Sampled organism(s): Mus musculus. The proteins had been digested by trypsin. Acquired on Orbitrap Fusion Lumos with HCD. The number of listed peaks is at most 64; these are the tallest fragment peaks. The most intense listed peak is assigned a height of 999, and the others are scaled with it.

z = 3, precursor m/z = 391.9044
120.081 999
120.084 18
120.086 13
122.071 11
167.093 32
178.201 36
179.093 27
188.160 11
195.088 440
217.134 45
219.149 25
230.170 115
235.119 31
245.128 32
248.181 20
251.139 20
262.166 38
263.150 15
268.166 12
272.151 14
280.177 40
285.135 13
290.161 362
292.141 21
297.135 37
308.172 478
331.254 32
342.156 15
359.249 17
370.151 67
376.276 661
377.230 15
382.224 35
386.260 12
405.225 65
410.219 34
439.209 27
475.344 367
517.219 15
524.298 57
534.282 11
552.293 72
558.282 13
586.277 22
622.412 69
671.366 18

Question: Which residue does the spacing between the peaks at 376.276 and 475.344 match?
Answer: The match is valine (V): gap 99.068, residue mass 99.068.

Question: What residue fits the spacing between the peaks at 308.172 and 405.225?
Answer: The spacing comes out at 97.053. That corresponds to proline (P), residue mass 97.053.

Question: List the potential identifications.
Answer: HGIPFFVK(tmt)
Est. probability: 99%

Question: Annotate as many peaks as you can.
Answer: 120.081 Imm-F, 167.093 a2, 195.088 b2, 217.134 internal PF-CO, 230.170 tag ion, 245.128 internal PF, 268.166 internal GIP, 280.177 a3, 290.161 b3-H2O, 308.172 b3, 359.249 y1-NH3, 376.276 y1, 377.230 a4, 405.225 b4, 475.344 y2, 524.298 a5, 534.282 b5-H2O, 552.293 b5, 622.412 y3